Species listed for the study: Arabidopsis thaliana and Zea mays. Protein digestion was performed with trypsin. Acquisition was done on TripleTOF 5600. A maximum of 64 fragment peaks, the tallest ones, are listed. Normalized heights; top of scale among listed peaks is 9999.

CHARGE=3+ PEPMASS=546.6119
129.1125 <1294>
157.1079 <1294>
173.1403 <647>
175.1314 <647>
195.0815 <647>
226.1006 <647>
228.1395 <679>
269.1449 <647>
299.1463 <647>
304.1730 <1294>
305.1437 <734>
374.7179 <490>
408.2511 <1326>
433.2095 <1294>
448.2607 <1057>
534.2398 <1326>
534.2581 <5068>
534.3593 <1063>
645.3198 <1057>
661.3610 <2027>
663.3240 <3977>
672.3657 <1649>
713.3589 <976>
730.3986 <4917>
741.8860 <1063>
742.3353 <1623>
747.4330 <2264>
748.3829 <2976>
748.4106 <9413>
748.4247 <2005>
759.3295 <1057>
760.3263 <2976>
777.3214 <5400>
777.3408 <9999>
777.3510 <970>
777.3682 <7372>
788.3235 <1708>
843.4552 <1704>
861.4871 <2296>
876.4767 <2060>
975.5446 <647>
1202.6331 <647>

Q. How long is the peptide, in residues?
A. Length: 14 residues.

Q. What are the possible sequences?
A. {"VGVKYNSINETEER": "99%"}

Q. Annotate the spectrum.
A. 129.1125 -> imm R, 157.1079 -> y1-H2O, 228.1395 -> int(IN), 304.1730 -> y2, 374.7179 -> b7++, 433.2095 -> y3, 448.2607 -> int(GVKY), 534.2581 -> y4, 661.3610 -> b6, 663.3240 -> y5, 730.3986 -> b7-H2O, 748.4106 -> b7, 759.3295 -> y6-H2O, 760.3263 -> y6-NH3, 777.3408 -> y6, 843.4552 -> b8-H2O, 861.4871 -> b8, 975.5446 -> b9

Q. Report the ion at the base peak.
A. The peak at m/z 777.3408 comes from y6, that is, the last 6 residues (NETEER), charge 1+.

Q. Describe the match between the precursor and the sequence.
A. Theoretical m/z 546.6092; mass error +5.0 ppm.